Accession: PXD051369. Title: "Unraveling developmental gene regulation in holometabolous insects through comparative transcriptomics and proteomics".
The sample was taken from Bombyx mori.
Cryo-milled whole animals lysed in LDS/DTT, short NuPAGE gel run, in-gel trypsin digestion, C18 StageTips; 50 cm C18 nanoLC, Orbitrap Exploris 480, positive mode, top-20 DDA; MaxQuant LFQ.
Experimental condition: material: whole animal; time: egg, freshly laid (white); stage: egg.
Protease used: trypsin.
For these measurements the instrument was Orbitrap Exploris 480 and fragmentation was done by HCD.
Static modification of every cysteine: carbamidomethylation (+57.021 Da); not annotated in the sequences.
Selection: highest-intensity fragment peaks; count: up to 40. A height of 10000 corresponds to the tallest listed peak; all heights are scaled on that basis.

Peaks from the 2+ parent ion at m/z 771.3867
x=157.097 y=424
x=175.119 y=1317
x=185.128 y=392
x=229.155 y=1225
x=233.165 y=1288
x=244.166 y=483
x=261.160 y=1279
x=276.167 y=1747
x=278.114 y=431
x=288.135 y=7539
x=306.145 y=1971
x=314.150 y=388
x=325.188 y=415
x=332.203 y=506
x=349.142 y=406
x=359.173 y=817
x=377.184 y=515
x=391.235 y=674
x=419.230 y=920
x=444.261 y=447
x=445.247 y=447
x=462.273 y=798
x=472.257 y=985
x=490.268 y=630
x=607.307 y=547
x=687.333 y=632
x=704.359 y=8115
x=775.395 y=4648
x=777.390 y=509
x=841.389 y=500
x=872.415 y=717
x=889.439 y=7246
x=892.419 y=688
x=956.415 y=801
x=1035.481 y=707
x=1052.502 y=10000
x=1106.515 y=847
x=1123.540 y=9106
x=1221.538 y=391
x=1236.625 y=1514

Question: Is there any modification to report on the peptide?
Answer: None to report.

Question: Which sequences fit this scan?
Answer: GTFLAYNAPTTETR [high]

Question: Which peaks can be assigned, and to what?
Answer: y1 at 175.12; int. LA at 185.13; int. FL-CO at 233.17; int. FL at 261.16; y2 at 276.17; int. YN at 278.11; b3-H2O at 288.14; b3 at 306.15; a4 at 391.24; b4 at 419.23; a5 at 462.27; b5-H2O at 472.26; b5 at 490.27; y5 at 607.31; y6-NH3 at 687.33; y6 at 704.36; y7 at 775.40; y8-NH3 at 872.42; y8 at 889.44; y9-NH3 at 1035.48; y9 at 1052.50; y10-NH3 at 1106.52; y10 at 1123.54; y11 at 1236.63

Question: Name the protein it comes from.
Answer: (S)-3-amino-2-methylpropionate transaminase (A0A8R2ASE3), residues 422 to 435.

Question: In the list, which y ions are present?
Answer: y1, y2, y5, y6, y7, y8, y9, y10 and y11.

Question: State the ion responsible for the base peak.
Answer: mz=1052.502; ion=y9; description=the last 9 residues (YNAPTTETR), charge 1+

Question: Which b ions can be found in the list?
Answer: b3, b4 and b5.